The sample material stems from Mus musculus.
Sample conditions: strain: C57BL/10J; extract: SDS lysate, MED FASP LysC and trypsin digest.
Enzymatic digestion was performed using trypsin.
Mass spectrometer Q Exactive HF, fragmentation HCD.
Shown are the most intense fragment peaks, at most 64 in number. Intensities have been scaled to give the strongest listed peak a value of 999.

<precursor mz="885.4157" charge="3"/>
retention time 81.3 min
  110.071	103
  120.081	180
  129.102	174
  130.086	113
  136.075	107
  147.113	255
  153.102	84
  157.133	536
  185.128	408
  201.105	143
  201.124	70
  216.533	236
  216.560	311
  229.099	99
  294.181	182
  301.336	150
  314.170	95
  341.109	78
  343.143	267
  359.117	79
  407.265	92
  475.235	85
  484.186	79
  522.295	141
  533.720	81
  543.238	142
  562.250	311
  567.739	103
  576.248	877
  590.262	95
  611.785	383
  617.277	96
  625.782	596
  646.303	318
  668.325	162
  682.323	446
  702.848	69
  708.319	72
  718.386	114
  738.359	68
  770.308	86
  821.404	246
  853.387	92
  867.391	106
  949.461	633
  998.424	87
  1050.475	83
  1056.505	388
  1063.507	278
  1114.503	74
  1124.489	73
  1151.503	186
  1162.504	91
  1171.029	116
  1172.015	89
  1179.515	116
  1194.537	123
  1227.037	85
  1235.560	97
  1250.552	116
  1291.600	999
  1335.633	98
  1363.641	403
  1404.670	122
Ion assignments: 147.113: y1, 294.181: y2, 407.265: y3, 522.295: y4, 738.359: y6, 949.461: y8, 475.235: y8++, 1063.507: y9, 1194.537: y10, 1291.600: y11, 646.303: y11++, 1404.670: y12, 702.848: y12++, 1056.505: y18++, 1171.029: y20++, 1235.560: y21++, 185.128: b2, 314.170: b3, 543.238: b5, 1151.503: b10, 576.248: b10++, 1250.552: b11, 625.782: b11++, 1363.641: b12, 682.323: b12++, 853.387: b15++, 1124.489: b20++, 129.102: y1-H2O, 130.086: y1-NH3, 1227.037: y21-NH3++, 567.739: b10-NH3++, 617.277: b11-NH3++, 1172.015: b21-H2O++, 157.133: a2, 201.105: int. PM-CO, 229.099: int. PM, 341.109: int. END-H2O, 343.143: int. PMN, 359.117: int. END, 110.071: immonium H, 120.081: immonium F
Sequence: ALENDPDCRHVIPMNPNTDDLFK
Confidence: 99%
Calculated monoisotopic mass: 2653.2265 Da | Mass error: -0.5 ppm | Share of listed intensity explained: 75% | Bonds covered: 14 of 22 | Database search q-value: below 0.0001 | From protein: Plastin-3 (Pls3, Q99K51) | Observed mass: 2653.225 Da